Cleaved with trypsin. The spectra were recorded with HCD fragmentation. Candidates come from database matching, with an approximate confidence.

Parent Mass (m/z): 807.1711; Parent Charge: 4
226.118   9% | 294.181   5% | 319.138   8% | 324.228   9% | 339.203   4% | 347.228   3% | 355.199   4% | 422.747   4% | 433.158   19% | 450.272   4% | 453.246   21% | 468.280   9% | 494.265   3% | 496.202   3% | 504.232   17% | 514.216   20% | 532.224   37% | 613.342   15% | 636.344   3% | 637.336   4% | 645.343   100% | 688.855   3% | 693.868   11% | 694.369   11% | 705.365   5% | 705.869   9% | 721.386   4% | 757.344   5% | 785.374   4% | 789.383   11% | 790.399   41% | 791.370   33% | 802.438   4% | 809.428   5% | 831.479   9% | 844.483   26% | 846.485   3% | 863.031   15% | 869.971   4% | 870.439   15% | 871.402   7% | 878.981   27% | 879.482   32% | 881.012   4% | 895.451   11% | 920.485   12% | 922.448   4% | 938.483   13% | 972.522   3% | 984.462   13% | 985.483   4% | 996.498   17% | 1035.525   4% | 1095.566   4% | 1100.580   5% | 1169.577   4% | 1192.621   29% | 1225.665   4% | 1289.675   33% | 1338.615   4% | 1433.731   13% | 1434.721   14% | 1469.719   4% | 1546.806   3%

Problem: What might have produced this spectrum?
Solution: {"TSEDVPQINPSTSLPLIGSPPVTSSQVM(+15.99)LSK": "confident, 99%"}

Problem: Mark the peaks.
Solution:
m/z 226.12: int(PQ)
m/z 294.18: int(PPV)
m/z 324.23: int(LPL)
m/z 339.20: int(PQI)
m/z 347.23: y_3
m/z 355.20: int(IGSP)
m/z 433.16: b_4
m/z 453.25: int(PQIN)
m/z 468.28: int(PLIGS)
m/z 494.27: y_4
m/z 504.23: a_5
m/z 514.22: b_5-H2O
m/z 532.22: b_5
m/z 613.34: y_12-CH4SO 2+
m/z 636.34: y_12-H2O 2+
m/z 645.34: y_12 2+
m/z 688.86: y_13 2+
m/z 721.39: y_6
m/z 757.34: b_7
m/z 790.40: y_7-H2O
m/z 869.97: y_17-H2O 2+
m/z 878.98: y_17 2+
m/z 879.48: y_17 2+ 13C
m/z 895.45: y_8
m/z 984.46: b_9
m/z 996.50: y_9
m/z 1095.57: y_10
m/z 1192.62: y_11
m/z 1289.68: y_12
m/z 1338.62: b_13-H2O
m/z 1433.73: y_14
m/z 1469.72: b_14
m/z 1546.81: y_15

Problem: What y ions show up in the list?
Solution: y3, y4, y6, y8, y9, y10, y11, y12, y13, y14, y15 and y17.

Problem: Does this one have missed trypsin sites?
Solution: No missed sites.

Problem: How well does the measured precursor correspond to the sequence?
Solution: The deviation from the calculated m/z of 807.1694 is +2.1 ppm.